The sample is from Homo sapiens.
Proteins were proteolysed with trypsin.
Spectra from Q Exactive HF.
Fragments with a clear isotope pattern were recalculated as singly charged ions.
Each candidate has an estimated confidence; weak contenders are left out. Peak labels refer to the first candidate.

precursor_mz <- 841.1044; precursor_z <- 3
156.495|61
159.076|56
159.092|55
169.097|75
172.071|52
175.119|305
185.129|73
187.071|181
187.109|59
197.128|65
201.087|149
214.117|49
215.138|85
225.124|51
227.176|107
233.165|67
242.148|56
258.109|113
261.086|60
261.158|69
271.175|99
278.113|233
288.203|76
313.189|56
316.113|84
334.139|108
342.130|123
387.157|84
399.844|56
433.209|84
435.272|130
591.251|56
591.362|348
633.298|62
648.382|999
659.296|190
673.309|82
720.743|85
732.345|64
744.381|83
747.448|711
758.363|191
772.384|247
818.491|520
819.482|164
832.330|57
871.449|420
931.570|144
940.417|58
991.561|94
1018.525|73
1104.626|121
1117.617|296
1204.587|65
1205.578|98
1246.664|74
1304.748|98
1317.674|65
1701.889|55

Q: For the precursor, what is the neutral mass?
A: 2520.291 Da [(m/z − 1.00728) × 3].

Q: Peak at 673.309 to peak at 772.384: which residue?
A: The gap equals 99.075 and corresponds to valine (V), which has a residue mass of 99.068.

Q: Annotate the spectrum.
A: y6 648.382 | y7 747.448 | y8 818.491 | b8 871.449 | y5 591.362 | y1 175.119 | y11 1117.617 | b7 772.384 | internal GE 187.071 | internal EA 201.087 | y9 931.570 | y3 435.272 | internal PED 342.130 | internal GEA 258.109 | internal DFA 334.139 | y2-NH3 271.175 | internal EGE 316.113 | internal DFAV 433.209 | b6 673.309 | y2 288.203 | y12 1246.664 | internal LA 185.129 | b9 1018.525 | internal FL 261.158 | internal FL-CO 233.165 | b11 1204.587 | internal VGGV 313.189 | internal GE-CO 159.076 | internal VGG 214.117

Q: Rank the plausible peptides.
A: LPEDFAVVFGEAEGELAVGGVFLR (confidence 0.99)